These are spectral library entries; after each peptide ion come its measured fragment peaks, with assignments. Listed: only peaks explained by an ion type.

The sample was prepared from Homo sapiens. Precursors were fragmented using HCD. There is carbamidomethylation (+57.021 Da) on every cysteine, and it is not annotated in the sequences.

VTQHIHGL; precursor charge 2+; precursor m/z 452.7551
110.072 52 imm. H
173.129 59 a2
183.114 15 b2-H2O
189.124 24 y2
195.089 10 int. HG
201.124 34 b2
223.157 10 int. HI-CO
230.115 15 int. TQ
251.151 28 int. HI
288.668 11 y5++
311.173 10 b3-H2O
326.184 100 y3
344.184 38 y6-NH3++
358.696 20 b6++
367.175 19 int. TQH
379.210 11 int. QHI
387.209 10 b7++
394.216 16 y7-H2O++
403.221 77 y7++
438.249 9 a4
439.267 29 y4
443.749 21 precursor-H2O++
466.244 15 b4
480.258 12 int. TQHI
576.330 59 y5
579.327 16 b5
687.362 47 y6-NH3
704.386 32 y6
716.385 10 b6
787.423 9 y7-H2O
805.435 50 y7
How sure: very strong

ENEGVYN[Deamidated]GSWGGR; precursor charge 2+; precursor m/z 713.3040
102.055 18 a1
136.076 12 imm. Y
159.076 3 int. EG-CO
175.119 11 y1
187.071 14 int. EG
216.097 4 a2
226.082 24 b2-H2O
227.066 2 b2-NH3
244.092 17 b2
286.141 2 int. EGV
289.161 6 y3
301.115 5 int. NEG
355.124 8 b3-H2O
412.145 25 b4-H2O
413.134 8 b4-NH3
430.156 6 b4
475.242 5 y4
501.228 5 a5
529.225 6 b5
562.272 5 y5
619.294 37 y6
734.321 50 y7
879.379 5 y8-H2O
897.384 100 y8
996.448 9 y9
1053.469 26 y10
How sure: very strong